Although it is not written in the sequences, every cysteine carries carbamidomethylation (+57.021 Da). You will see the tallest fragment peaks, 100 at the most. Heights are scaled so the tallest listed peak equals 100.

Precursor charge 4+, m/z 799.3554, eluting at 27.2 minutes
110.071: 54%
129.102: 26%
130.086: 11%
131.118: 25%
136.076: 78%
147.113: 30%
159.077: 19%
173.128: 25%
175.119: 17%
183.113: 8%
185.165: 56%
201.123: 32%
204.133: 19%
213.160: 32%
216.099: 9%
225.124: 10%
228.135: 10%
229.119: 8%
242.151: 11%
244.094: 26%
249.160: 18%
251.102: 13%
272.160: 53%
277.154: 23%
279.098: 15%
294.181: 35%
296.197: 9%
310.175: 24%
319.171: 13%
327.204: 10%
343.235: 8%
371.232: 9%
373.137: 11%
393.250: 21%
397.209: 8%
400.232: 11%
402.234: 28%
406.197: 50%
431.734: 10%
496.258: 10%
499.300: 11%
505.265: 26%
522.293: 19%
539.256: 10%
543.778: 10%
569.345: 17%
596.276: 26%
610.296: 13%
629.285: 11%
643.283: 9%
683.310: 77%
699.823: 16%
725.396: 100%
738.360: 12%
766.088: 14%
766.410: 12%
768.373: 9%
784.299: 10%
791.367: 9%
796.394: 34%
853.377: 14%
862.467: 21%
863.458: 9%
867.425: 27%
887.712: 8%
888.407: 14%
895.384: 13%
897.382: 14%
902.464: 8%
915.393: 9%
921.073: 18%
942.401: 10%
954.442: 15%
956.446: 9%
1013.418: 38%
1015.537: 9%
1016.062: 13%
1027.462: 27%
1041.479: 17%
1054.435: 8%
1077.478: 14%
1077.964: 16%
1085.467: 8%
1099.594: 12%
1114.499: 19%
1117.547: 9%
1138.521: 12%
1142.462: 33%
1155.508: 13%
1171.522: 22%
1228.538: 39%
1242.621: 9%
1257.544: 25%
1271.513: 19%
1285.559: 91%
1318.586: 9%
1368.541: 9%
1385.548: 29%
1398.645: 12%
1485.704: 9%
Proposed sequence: TGLVYDQNMM(+15.99)NHCNLWDSHHPEVPQR (confidence 45%) or TGLVYDQNM(+15.99)MNHCNLWDSHHPEVPQR (confidence 45%)
Protein: Protein deacetylase HDAC6 (HDAC6, Q9UBN7); Protein positions: 481-506; Precursor neutral mass: 3193.392 Da
Explained peaks (top candidate):
175.119: y1
400.232: y3
499.300: y4
725.396: y6
862.467: y7
431.734: y7^2+
543.778: y9^2+
956.446: y15^2+
887.712: y21^3+
159.077: b2
272.160: b3
371.232: b4
1077.964: y17-H2O^2+
895.384: b15-H2O^2+
343.235: a4
110.071: H immonium
136.076: Y immonium
Probably co-isolated: ISIGGGSCAISGGYGSR/2 at m/z 799.88, with b2 201.123, y3 319.171, y5 539.256, y6 596.276, y7 683.310, y8 796.394, y10 1027.462, y11 1114.499, y12 1171.522, y13 1228.538, y14 1285.559, y15 1398.645

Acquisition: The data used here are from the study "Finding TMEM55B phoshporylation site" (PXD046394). The sample under study is from Homo sapiens. GFP-Trap immunoprecipitation from U2OS lysates, SDS-PAGE, and excision of gel bands. Proteins were reduced with TCEP, alkylated with chloroacetamide and digested with chymotrypsin. Analysed by nanoLC on an Orbitrap Fusion Lumos; phosphosites scored with Mascot/ptmRS. The instrument in this experiment was Orbitrap Fusion Lumos; ions were fragmented by HCD.